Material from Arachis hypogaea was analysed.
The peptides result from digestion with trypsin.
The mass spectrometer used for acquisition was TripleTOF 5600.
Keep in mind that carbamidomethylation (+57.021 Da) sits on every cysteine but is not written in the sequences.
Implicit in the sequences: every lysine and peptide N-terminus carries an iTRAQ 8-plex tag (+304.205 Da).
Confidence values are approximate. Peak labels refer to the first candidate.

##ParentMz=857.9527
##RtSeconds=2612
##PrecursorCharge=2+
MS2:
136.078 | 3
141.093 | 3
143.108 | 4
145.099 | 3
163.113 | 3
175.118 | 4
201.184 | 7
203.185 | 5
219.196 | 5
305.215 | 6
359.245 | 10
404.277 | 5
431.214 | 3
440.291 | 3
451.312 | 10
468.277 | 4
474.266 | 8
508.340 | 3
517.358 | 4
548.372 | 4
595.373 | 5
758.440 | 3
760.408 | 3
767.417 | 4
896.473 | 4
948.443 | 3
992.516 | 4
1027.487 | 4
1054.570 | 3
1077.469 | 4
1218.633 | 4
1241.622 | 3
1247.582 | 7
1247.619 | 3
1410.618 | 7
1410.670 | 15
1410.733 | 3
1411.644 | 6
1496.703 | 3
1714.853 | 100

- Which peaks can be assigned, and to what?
  y1 175.118, y3 359.245, y4 474.266, y8 948.443, y9 1077.469, y11 1247.582, b1 468.277, b4 767.417, b5 896.473, b6 1027.487, b8 1241.622, prec 1714.853, immonium Y 136.078, tag ion 305.215

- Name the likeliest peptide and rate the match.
  YGLEEMVDDAIR, near certain

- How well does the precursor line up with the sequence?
  m/z (calc) = 857.9348; error = +20.9 ppm.

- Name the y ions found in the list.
  y1, y3, y4, y8, y9 and y11.